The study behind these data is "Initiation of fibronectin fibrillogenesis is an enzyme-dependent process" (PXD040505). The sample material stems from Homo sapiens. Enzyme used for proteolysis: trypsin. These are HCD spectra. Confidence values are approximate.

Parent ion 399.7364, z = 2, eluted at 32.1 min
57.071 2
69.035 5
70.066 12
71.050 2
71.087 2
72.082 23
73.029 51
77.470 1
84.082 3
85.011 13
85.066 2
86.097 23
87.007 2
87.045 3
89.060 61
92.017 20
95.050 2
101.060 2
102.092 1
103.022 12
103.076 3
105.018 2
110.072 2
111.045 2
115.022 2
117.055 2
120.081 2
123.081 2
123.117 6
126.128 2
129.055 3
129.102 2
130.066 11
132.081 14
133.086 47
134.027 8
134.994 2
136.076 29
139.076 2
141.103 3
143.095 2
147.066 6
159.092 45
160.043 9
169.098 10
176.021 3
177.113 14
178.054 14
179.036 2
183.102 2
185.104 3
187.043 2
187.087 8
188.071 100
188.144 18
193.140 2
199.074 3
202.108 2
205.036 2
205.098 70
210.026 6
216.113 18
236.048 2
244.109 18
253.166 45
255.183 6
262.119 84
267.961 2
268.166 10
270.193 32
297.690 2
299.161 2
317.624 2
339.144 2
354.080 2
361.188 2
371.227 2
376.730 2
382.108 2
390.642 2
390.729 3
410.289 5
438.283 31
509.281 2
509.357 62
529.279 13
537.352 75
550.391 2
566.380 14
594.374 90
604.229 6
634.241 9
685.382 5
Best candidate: IRPAVGW, 95%
Modifications: none
Precursor error: +4.3 ppm
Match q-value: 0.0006
Species: Homo sapiens
Stretches of unproven order: P3-A4
Peak labels: b6 = 594.374, y2 = 262.119, b5 = 537.352, y1 = 205.098, a5 = 509.357, Imm-W = 159.092, b2-NH3 = 253.166, b2 = 270.193, b4 = 438.283, Imm-V = 72.082, Imm-L/I = 86.097, y2-H2O = 244.109, a6 = 566.380, y5 = 529.279, Imm-P = 70.066, int(PA) = 169.098, int(PAV) = 268.166, y1-H2O = 187.087, a4 = 410.289, y6 = 685.382, precursor-H2O++ = 390.729, int(PA-CO) = 141.103, y3 = 361.188, b6++ = 297.690